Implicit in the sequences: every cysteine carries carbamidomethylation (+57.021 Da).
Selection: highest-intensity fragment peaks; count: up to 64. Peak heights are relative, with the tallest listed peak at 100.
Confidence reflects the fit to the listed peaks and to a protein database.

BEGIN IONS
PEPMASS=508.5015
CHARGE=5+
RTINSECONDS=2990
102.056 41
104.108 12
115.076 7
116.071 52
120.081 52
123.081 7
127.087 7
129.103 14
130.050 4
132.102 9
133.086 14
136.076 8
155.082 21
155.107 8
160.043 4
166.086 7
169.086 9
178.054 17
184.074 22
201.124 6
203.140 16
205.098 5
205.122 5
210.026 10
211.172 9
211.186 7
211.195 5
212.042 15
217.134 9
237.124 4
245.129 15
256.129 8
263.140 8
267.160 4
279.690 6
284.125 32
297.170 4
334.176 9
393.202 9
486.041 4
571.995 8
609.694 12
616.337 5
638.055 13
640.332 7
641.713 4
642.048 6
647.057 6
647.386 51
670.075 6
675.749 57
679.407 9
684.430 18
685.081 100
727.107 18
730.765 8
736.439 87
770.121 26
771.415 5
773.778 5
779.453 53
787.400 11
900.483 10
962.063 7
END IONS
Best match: KRSTISSREIQTAVRLLLPGELA
Conf.: 0.90
Modified residues: none
Chemical formula: C110H196N34O34
Error: +2.3 ppm
Bonds covered: 6 of 22
Precursor neutral mass: 2537.471 Da
Stretches of unproven order: K1-R15, P19-G20, L22-A23
Assigned peaks: imm. E at 102.056, y2 at 203.140, int. PGE at 284.125, b15³⁺ at 571.995, b16³⁺ at 609.694, b17³⁺ at 647.386, b18³⁺ at 685.081, b20³⁺ at 736.439, b17-NH3²⁺ at 962.063

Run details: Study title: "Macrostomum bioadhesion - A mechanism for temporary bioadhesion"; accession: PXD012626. The specimen is from Macrostomum lignano. Conditions of this sample: strain: DV1; material: tail tissue; extract: deglycosylated. The protein sample was treated with Lys-N for digestion. Acquisition details: instrument Q Exactive, fragmentation HCD.